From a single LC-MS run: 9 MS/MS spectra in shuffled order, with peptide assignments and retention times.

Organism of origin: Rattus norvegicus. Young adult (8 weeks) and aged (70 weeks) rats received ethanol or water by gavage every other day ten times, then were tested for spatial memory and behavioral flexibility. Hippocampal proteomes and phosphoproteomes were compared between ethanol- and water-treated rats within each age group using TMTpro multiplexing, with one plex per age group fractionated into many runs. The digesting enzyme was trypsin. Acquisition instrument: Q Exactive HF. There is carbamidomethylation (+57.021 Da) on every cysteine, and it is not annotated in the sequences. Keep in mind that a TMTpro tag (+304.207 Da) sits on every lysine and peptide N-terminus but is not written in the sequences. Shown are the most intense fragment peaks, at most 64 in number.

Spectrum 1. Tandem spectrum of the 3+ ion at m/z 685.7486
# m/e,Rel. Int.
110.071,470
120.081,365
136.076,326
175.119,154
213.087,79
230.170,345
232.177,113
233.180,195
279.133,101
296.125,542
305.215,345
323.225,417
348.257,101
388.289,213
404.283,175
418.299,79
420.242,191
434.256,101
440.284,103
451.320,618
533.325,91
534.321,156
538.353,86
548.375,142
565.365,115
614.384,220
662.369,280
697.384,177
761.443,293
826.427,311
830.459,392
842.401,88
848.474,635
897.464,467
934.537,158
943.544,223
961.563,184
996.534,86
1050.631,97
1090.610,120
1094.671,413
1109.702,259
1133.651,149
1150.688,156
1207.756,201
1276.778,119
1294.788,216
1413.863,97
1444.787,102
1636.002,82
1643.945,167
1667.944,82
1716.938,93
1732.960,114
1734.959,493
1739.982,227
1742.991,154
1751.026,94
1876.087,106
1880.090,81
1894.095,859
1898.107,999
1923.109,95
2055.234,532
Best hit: DKLELSFYK
Confidence: 0.98
Matched peaks: 120.081 = imm F, 136.076 = imm Y, 305.215 = cleaved tag, 420.242 = b1, 451.320 = y1, 614.384 = y2, 961.563 = y5, 1090.610 = y6, 1094.671 = b4, 1207.756 = b5, 1276.778 = b6-H2O, 1294.788 = b6, 1636.002 = y8, 2055.234 = prec
RT: 69.9 min

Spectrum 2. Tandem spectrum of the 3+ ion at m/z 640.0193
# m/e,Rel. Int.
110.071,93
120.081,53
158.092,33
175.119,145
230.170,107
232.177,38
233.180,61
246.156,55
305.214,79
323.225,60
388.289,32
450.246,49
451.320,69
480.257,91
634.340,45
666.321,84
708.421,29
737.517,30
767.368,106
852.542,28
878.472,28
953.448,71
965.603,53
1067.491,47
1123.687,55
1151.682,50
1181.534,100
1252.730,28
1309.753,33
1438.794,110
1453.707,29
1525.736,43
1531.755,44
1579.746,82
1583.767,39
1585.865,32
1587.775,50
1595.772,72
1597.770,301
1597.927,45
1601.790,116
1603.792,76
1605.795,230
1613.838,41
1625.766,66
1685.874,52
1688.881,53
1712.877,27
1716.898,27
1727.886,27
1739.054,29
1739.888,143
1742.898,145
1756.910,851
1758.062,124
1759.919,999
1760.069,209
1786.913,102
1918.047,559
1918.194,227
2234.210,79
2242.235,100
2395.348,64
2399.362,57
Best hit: KNNWTGEFSAR
Confidence: 0.99
Matched peaks: 120.081 = imm F, 158.092 = y1-NH3, 175.119 = y1, 246.156 = y2, 305.214 = cleaved tag, 480.257 = y4, 634.340 = prec-NH3 3+, 666.321 = y6, 737.517 = b1, 767.368 = y7, 953.448 = y8, 965.603 = b3, 1067.491 = y9, 1123.687 = a4, 1151.682 = b4, 1181.534 = y10, 1252.730 = b5, 1309.753 = b6, 1438.794 = b7, 1585.865 = b8, 1918.047 = prec
RT: 45.2 min

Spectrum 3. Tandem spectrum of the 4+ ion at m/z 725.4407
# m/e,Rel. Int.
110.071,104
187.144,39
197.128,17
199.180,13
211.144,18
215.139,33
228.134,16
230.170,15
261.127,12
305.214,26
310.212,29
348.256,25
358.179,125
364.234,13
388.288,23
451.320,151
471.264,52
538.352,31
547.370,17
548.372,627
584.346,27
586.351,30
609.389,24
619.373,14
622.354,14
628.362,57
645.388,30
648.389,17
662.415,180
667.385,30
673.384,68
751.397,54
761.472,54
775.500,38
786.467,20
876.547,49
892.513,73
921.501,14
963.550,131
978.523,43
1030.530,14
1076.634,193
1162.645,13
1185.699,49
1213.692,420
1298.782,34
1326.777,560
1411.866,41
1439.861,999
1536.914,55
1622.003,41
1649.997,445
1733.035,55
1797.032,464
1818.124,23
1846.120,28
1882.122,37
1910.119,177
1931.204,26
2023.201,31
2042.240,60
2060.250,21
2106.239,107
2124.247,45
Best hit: ELTLMALHIIPLM(+15.99)LLTINPK
Confidence: 0.98
Matched peaks: 110.071 = imm H, 187.144 = internal LT-CO, 197.128 = internal LT-H2O, 211.144 = internal IP, 215.139 = internal LT, 228.134 = internal IN, 261.127 = internal LM(+15.99), 305.214 = cleaved tag, 358.179 = internal PLM(+15.99), 364.234 = internal LHI, 451.320 = y1, 471.264 = internal IPLM(+15.99), 548.372 = y2, 584.346 = internal PLM(+15.99)LL, 645.388 = y3-NH3, 648.389 = b3, 662.415 = y3, 761.472 = b4, 775.500 = y4, 876.547 = y5, 892.513 = b5, 963.550 = b6, 1076.634 = b7, 1185.699 = a8, 1213.692 = b8, 1298.782 = a9, 1326.777 = b9, 1411.866 = a10, 1439.861 = b10, 1536.914 = b11, 1622.003 = a12, 1649.997 = b12, 1733.035 = b13-CH4SO, 1797.032 = b13, 1846.120 = b14-CH4SO, 1882.122 = a14, 1910.119 = b14, 2023.201 = b15, 2060.250 = b16-CH4SO, 2106.239 = b16-H2O, 2124.247 = b16
RT: 105.3 min

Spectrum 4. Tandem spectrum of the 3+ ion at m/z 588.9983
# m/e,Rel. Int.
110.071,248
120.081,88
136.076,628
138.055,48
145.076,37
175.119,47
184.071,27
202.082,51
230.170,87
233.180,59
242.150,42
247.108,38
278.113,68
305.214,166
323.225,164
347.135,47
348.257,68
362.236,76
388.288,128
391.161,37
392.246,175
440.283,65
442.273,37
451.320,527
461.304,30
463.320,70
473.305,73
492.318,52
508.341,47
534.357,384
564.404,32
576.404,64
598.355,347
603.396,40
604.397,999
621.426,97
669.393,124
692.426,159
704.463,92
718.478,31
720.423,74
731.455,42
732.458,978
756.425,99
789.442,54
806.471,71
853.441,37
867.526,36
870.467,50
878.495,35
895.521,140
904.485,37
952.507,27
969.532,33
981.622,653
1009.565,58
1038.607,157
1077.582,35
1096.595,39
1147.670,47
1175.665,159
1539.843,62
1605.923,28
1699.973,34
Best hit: SVLQYNSAM(+15.99)K
Confidence: 0.99
Matched peaks: 136.076 = imm Y, 184.071 = internal NS-H2O, 202.082 = internal NS, 242.150 = internal LQ, 278.113 = internal YN, 305.214 = cleaved tag, 392.246 = b1, 451.320 = y1, 463.320 = a2, 473.305 = b2-H2O, 534.357 = y2-CH4SO, 576.404 = a3, 598.355 = y2, 604.397 = b3, 669.393 = y3, 692.426 = y4-CH4SO, 704.463 = a4, 732.458 = b4, 756.425 = y4, 806.471 = y5-CH4SO, 853.441 = y5-NH3, 867.526 = a5, 870.467 = y5, 878.495 = b5-NH3, 895.521 = b5, 969.532 = y6-CH4SO, 1009.565 = b6, 1096.595 = b7
RT: 50.4 min

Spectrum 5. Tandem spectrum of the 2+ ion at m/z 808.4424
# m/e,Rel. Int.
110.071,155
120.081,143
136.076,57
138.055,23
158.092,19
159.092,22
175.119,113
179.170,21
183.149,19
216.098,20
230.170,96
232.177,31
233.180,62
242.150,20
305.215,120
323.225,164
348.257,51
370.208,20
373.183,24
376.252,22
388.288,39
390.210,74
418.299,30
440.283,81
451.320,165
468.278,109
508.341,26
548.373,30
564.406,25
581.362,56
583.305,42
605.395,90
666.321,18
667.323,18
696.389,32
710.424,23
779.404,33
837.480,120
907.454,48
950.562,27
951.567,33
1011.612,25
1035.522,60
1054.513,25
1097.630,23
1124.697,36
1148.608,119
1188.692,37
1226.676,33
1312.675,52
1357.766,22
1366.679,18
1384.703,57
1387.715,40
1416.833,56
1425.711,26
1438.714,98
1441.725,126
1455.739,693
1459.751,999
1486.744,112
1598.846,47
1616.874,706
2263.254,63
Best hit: YLQQIFESQR
Confidence: 0.99
Matched peaks: 120.081 = imm F, 136.076 = imm Y, 158.092 = y1-NH3, 175.119 = y1, 305.215 = cleaved tag, 373.183 = y3-NH3, 390.210 = y3, 440.283 = a1, 468.278 = b1, 581.362 = b2, 666.321 = y5, 779.404 = y6, 837.480 = b4, 950.562 = b5, 1035.522 = y8, 1097.630 = b6, 1148.608 = y9, 1226.676 = b7
RT: 76.0 min

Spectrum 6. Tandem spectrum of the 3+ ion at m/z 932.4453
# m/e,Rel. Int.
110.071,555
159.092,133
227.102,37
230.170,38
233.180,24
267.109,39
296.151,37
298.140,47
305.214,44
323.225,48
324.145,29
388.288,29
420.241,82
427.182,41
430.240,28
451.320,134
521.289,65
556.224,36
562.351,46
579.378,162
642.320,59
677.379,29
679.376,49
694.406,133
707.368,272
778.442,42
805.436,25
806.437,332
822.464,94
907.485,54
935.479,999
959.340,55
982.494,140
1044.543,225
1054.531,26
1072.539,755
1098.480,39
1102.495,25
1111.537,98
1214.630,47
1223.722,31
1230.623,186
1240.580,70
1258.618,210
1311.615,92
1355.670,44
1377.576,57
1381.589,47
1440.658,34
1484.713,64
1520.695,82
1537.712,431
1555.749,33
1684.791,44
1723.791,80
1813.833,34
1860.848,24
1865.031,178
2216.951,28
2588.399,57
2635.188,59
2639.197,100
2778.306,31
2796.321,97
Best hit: DTWVEHWPEAEECQDQK
Confidence: 0.99
Matched peaks: 110.071 = imm H, 159.092 = imm W, 227.102 = internal PE, 267.109 = internal EH, 296.151 = internal HW-CO, 298.140 = internal PEA, 305.214 = cleaved tag, 324.145 = internal HW, 420.241 = b1, 427.182 = internal PEAE, 451.320 = y1, 521.289 = b2, 556.224 = internal PEAEE, 562.351 = y2-NH3, 579.378 = y2, 677.379 = y3-NH3, 679.376 = a3, 694.406 = y3, 707.368 = b3, 778.442 = a4, 805.436 = y4-NH3, 806.437 = b4, 822.464 = y4, 907.485 = a5, 935.479 = b5, 982.494 = y5, 1044.543 = a6, 1054.531 = b6-H2O, 1072.539 = b6, 1111.537 = y6, 1230.623 = a7, 1240.580 = y7, 1258.618 = b7, 1311.615 = y8, 1355.670 = b8, 1440.658 = y9, 1484.713 = b9, 1520.695 = y10-NH3, 1537.712 = y10, 1555.749 = b10, 1684.791 = b11, 1723.791 = y11, 1813.833 = b12, 1860.848 = y12, 2216.951 = b15
RT: 61.1 min

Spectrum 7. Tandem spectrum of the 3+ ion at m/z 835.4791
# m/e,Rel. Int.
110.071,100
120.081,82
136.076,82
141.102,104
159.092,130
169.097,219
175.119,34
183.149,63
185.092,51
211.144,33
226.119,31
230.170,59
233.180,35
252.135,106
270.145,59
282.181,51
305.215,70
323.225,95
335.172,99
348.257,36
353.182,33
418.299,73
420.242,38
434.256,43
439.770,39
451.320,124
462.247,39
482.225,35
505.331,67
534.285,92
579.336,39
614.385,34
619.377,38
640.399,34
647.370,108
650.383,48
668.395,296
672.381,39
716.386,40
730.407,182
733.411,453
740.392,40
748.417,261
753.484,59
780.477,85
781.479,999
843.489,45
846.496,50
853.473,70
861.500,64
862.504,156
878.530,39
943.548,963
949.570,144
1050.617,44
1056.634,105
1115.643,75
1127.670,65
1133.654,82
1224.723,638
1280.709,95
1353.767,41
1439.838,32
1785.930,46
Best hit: LSYLPATTEPALPIPGHGLPR
Confidence: 0.99
Matched peaks: 110.071 = imm H, 136.076 = imm Y, 141.102 = internal PA-CO, 169.097 = internal PA, 175.119 = y1, 183.149 = internal LP-CO, 211.144 = internal LP, 252.135 = internal PAT-H2O, 270.145 = internal PAT, 282.181 = internal LPA, 305.215 = cleaved tag, 418.299 = b1, 462.247 = internal PGHGL, 505.331 = b2, 579.336 = y5, 640.399 = a3, 650.383 = b3-H2O, 668.395 = b3, 716.386 = y7-NH3, 733.411 = y7, 753.484 = a4, 781.479 = b4, 846.496 = y8, 853.473 = y17-H2O 2+, 878.530 = b5, 943.548 = y9, 949.570 = b6, 1050.617 = b7, 1056.634 = y10, 1127.670 = y11, 1133.654 = b8-H2O, 1224.723 = y12, 1280.709 = b9, 1353.767 = y13
RT: 82.8 min

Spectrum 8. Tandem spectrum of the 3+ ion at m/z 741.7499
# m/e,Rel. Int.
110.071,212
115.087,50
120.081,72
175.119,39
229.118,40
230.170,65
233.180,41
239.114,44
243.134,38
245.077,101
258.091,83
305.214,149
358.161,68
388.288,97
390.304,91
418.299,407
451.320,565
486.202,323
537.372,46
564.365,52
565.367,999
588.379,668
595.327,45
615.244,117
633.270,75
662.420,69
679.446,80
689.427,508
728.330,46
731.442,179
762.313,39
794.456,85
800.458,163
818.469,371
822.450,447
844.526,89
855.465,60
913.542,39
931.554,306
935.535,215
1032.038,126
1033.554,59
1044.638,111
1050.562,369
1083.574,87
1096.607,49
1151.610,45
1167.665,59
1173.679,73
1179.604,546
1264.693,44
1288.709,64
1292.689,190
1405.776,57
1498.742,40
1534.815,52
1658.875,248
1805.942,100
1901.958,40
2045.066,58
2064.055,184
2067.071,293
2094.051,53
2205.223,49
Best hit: IFPCLDELLETHK
Confidence: 0.99
Matched peaks: 110.071 = imm H, 120.081 = imm F, 229.118 = internal LD, 239.114 = internal TH, 243.134 = internal EL, 245.077 = internal DE, 258.091 = internal PC, 305.214 = cleaved tag, 358.161 = internal LDE, 390.304 = a1, 418.299 = b1, 451.320 = y1, 486.202 = internal PCLD, 537.372 = a2, 565.367 = b2, 588.379 = y2, 615.244 = internal PCLDE, 662.420 = b3, 689.427 = y3, 728.330 = internal PCLDEL, 794.456 = a4, 800.458 = y4-H2O, 818.469 = y4, 822.450 = b4, 913.542 = y5-H2O, 931.554 = y5, 935.535 = b5, 1044.638 = y6, 1050.562 = b6, 1151.610 = a7, 1173.679 = y7, 1179.604 = b7, 1264.693 = a8, 1288.709 = y8, 1292.689 = b8, 1405.776 = b9, 1534.815 = b10, 1658.875 = y11, 1805.942 = y12
RT: 92.9 min

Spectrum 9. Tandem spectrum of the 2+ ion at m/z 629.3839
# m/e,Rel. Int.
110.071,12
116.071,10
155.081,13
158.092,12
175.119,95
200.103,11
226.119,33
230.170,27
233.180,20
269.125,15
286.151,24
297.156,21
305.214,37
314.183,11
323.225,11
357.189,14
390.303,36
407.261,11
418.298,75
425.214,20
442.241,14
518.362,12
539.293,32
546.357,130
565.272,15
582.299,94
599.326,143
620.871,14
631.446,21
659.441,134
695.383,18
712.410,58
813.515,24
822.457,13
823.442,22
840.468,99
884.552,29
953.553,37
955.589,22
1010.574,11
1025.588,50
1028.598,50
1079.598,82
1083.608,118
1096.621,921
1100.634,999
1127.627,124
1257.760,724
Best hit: LQLPGAAQR
Confidence: 0.99
Matched peaks: 158.092 = y1-NH3, 175.119 = y1, 200.103 = internal GAA, 226.119 = internal PGA, 286.151 = y2-NH3, 297.156 = internal PGAA, 305.214 = cleaved tag, 357.189 = y3-NH3, 390.303 = a1, 418.298 = b1, 425.214 = internal PGAAQ, 518.362 = a2, 546.357 = b2, 582.299 = y6-NH3, 599.326 = y6, 620.871 = prec-NH3 2+, 631.446 = a3, 659.441 = b3, 695.383 = y7-NH3, 712.410 = y7, 813.515 = b5, 823.442 = y8-NH3, 840.468 = y8, 884.552 = b6, 955.589 = b7, 1257.760 = prec
RT: 53.3 min